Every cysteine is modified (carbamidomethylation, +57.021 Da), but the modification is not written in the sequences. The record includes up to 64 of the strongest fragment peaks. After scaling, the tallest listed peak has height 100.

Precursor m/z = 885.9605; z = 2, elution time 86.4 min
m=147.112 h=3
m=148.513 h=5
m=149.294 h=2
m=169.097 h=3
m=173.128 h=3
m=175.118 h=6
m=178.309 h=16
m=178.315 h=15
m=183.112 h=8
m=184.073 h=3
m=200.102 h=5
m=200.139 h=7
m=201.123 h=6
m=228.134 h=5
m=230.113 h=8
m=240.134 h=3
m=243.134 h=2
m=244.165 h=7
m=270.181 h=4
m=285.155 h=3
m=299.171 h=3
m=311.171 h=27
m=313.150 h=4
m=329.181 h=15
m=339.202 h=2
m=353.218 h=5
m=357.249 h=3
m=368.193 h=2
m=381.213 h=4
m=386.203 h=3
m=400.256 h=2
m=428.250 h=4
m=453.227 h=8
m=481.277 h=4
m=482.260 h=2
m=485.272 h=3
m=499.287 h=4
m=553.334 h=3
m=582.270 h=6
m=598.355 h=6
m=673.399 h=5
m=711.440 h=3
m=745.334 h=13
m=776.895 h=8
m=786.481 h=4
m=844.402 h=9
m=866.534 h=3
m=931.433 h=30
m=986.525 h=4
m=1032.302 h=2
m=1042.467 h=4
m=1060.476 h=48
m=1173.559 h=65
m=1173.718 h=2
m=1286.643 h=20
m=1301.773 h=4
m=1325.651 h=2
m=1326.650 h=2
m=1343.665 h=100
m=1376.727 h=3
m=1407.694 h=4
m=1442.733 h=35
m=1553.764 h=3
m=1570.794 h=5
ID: VTQVGLLESVYEMFR
Confidence: 0.99
Alternative assignments: none found
Matched intensity: 79% | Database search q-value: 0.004 | From protein: DNA-dependent protein kinase catalytic subunit (PRKDC, P78527) | Protein positions: 1792-1806 | Species: Homo sapiens | Measured neutral mass: 1769.906 Da
Explained peaks:
m=147.112 h=3 <n/a>
m=148.513 h=5 <n/a>
m=149.294 h=2 <n/a>
m=169.097 h=3 <n/a>
m=173.128 h=3 <a2>
m=175.118 h=6 <y1>
m=178.309 h=16 <n/a>
m=178.315 h=15 <n/a>
m=183.112 h=8 <b2-H2O>
m=184.073 h=3 <n/a>
m=200.102 h=5 <n/a>
m=200.139 h=7 <int QV-CO>
m=201.123 h=6 <b2>
m=228.134 h=5 <int QV>
m=230.113 h=8 <int TQ>
m=240.134 h=3 <n/a>
m=243.134 h=2 <int LE>
m=244.165 h=7 <n/a>
m=270.181 h=4 <int VGL>
m=285.155 h=3 <int QVG>
m=299.171 h=3 <n/a>
m=311.171 h=27 <b3-H2O>
m=313.150 h=4 <n/a>
m=329.181 h=15 <b3>
m=339.202 h=2 <n/a>
m=353.218 h=5 <n/a>
m=357.249 h=3 <n/a>
m=368.193 h=2 <n/a>
m=381.213 h=4 <n/a>
m=386.203 h=3 <int TQVG>
m=400.256 h=2 <a4>
m=428.250 h=4 <b4>
m=453.227 h=8 <y3>
m=481.277 h=4 <n/a>
m=482.260 h=2 <n/a>
m=485.272 h=3 <b5>
m=499.287 h=4 <n/a>
m=553.334 h=3 <n/a>
m=582.270 h=6 <y4>
m=598.355 h=6 <b6>
m=673.399 h=5 <n/a>
m=711.440 h=3 <b7>
m=745.334 h=13 <y5>
m=776.895 h=8 <y13-H2O++>
m=786.481 h=4 <n/a>
m=844.402 h=9 <y6>
m=866.534 h=3 <n/a>
m=931.433 h=30 <y7>
m=986.525 h=4 <n/a>
m=1032.302 h=2 <n/a>
m=1042.467 h=4 <y8-H2O>
m=1060.476 h=48 <y8>
m=1173.559 h=65 <y9>
m=1173.718 h=2 <n/a>
m=1286.643 h=20 <y10>
m=1301.773 h=4 <n/a>
m=1325.651 h=2 <y11-H2O>
m=1326.650 h=2 <y11-NH3>
m=1343.665 h=100 <y11>
m=1376.727 h=3 <n/a>
m=1407.694 h=4 <n/a>
m=1442.733 h=35 <y12>
m=1553.764 h=3 <y13-NH3>
m=1570.794 h=5 <y13>

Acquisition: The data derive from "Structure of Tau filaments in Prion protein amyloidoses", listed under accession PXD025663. The sample derives from Homo sapiens. Sample conditions: material: frontal cortex; clinical group: Alzheimer disease; extract: sarkosyl-insoluble Tau fraction. The enzyme used for digestion was trypsin. MS2 spectra: HCD, acquired on Orbitrap Fusion Lumos.